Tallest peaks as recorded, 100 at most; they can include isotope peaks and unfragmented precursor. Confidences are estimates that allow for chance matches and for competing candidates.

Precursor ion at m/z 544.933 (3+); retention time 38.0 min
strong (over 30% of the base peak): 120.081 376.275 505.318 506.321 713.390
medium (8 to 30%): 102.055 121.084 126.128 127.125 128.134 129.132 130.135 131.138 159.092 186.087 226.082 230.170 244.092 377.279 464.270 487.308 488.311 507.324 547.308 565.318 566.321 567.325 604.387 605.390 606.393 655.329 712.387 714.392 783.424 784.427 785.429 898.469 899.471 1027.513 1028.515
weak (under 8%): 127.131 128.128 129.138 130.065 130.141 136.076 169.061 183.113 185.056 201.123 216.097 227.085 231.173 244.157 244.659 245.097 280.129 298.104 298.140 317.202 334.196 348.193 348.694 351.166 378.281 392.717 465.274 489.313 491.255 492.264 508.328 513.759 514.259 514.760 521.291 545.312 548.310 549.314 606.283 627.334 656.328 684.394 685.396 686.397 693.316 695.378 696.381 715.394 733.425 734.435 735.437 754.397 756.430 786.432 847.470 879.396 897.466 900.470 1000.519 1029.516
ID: [TMT6plex]-DFYVWSDTSQR
Assignment confidence: 0.99
Next best: -
Molecular formula: C71[13C]4H106N17[15N]O23 | Calculated mass: 1631.7783 Da | Share of listed intensity explained: 26% | Protein match: maltose alpha-D-glucosyltransferase (treS, A0A6P1ZK20) | Location: 134-144 | Precursor neutral mass: 1631.777 Da
Annotation: 120.081 imm. F, 121.084 imm. F isotope, 126.128 reporter ion, 127.125 reporter ion, 127.131 reporter ion, 128.128 reporter ion, 128.134 reporter ion, 129.132 reporter ion, 129.138 reporter ion, 130.135 reporter ion, 130.141 reporter ion, 131.138 reporter ion, 136.076 imm. Y, 159.092 imm. W, 230.170 intact tag, 231.173 intact tag isotope, 317.202 a1, 464.270 a2, 465.274 a2 isotope, 491.255 y4, 606.283 y5, 627.334 a3, 655.329 b3, 656.328 b3 isotope, 693.316 y6, 754.397 b4, 879.396 y7, 1027.513 b6
Probable co-eluting peptide: [TMT6plex]-SFTFANEVEK[TMT6plex] (3+, m/z 543.97): 376.275 y1, 505.318 y2, 565.318 b3, 604.387 y3, 712.387 b4, 733.425 y4, 783.424 b5, 847.470 y5, 897.466 b6

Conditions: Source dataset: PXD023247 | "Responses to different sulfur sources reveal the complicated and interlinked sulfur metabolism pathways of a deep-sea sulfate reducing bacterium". The sample material stems from Oceanidesulfovibrio marinus. Conditions of this sample: run type: fraction series; strain: CS1; material: cells. Proteins were subjected to digestion with trypsin. Instrument = Q Exactive Plus; fragmentation = HCD.